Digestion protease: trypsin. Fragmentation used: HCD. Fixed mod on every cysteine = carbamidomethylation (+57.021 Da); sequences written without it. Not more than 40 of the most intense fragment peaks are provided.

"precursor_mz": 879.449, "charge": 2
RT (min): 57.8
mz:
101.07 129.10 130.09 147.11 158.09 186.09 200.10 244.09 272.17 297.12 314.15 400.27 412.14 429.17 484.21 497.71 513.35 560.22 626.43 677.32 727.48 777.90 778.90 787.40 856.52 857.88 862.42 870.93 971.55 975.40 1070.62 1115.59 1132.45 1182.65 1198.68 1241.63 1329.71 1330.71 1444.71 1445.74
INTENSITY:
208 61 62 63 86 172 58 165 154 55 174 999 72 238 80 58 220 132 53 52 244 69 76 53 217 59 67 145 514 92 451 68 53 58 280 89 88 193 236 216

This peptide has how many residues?
A total of 15 residues.

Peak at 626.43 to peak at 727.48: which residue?
The match is threonine (T): gap 101.05, residue mass 101.05.

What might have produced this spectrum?
NAQDMQVDETLIPRK
How sure: secure
Also possible: nothing close

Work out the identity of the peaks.
imm. Q = 101.07 | y(1)-H2O = 129.10 | y(1)-NH3 = 130.09 | y(1) = 147.11 | a(2) = 158.09 | b(2) = 186.09 | int. AQ = 200.10 | int. QD = 244.09 | b(3)-NH3 = 297.12 | b(3) = 314.15 | y(3) = 400.27 | b(4)-NH3 = 412.14 | b(4) = 429.17 | y(4) = 513.35 | y(5) = 626.43 | y(6) = 727.48 | y(13)-H2O²⁺ = 777.90 | y(7) = 856.52 | prec-NH3²⁺ = 870.93 | y(8) = 971.55 | y(9) = 1070.62 | b(10) = 1132.45 | y(10) = 1198.68 | y(11) = 1329.71

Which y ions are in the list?
y1, y3, y4, y5, y6, y7, y8, y9, y10 and y11.

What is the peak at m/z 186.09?
Ion b(2) is the peak at m/z 186.09: the first 2 residues (NA), charge 1+.